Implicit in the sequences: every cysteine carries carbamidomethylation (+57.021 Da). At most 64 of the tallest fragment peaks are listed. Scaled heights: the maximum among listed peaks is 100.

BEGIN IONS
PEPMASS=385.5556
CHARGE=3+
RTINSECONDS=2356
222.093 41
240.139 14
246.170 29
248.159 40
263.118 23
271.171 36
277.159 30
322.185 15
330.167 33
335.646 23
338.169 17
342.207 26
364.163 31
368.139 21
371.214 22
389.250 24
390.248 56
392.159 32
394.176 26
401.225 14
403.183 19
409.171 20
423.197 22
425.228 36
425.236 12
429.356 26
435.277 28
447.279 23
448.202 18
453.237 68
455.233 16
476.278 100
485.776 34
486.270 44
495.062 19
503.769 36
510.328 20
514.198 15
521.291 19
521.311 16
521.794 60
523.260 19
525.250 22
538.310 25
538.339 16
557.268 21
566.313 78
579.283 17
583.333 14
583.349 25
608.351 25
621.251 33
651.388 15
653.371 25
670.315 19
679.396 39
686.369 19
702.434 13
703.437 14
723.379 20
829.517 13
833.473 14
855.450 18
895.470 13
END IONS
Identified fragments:
y2+ 248.159
b3+ 322.185
internal IDT 330.167
y4+ 476.278
y8++ 485.776
y9++ 521.291
b5+ 566.313
b6+ 679.396
y6+ 702.434
y7+ 833.473
Best hit: LAHMLLIDTK, 99%
Modified residues: none
Theoretical neutral mass: 1153.6529 Da
Source protein: Gelsolin-like domain-containing protein (NEF87_003151, A0ABY6HTX3)
Order not shown by the fragments: I7-D8, T9-K10

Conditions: The origin of the sample is Candidatus Lokiarchaeum ossiferum. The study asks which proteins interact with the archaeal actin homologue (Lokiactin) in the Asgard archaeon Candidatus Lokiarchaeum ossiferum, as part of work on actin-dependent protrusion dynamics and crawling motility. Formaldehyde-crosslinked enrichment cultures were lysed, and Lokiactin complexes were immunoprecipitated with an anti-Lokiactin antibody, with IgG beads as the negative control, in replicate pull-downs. Mild formaldehyde crosslinking, detergent lysis, anti-Lokiactin or IgG magnetic-bead IP; on-bead LysC/trypsin digestion, C18 StageTips; nanoLC (Aurora C18, 60 min gradient) on timsTOF HT in DDA-PASEF mode; FragPipe label-free quantification. Recorded for this sample: material: formaldehyde-crosslinked cell lysate; treatment: anti-Lokiactin antibody pull-down; extract: immunoprecipitation, on-bead digest. The protein sample was treated with trypsin for digestion. Spectrometer: timsTOF HT.